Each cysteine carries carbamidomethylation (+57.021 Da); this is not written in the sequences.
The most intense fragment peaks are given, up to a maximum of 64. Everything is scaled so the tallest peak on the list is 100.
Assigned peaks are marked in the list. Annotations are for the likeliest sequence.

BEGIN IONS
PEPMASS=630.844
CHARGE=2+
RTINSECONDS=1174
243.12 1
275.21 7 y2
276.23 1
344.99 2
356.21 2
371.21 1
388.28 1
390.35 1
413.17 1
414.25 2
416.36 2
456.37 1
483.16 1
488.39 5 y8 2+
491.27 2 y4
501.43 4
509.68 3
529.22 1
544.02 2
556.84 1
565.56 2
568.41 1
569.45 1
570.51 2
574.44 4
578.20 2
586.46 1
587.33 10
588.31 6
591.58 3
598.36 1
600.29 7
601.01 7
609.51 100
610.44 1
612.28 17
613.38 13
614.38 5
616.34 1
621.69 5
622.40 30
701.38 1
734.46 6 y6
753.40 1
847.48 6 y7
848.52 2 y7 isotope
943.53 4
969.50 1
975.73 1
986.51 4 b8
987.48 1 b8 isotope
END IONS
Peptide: [Carbamyl]-IEKLNETDKK
Est. probability: 60%
Also possible: IEK[Carbamyl]LNETDKK (confidence 30%)
The site of the modification is ambiguous.
Protein match: Small ribosomal subunit protein uS19 (rpsS, P21476); Position in protein: 19-28

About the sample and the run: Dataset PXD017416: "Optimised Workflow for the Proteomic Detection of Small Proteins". Taxon: Bacillus subtilis subsp. subtilis str. 168. The sample: strain: 168 trp+; material: cells; extract: Lys-C digest; method: LTQ Orbitrap Elite, CID. Fragmentation technique: CID. Expect fragment mass errors of up to 0.5 m/z.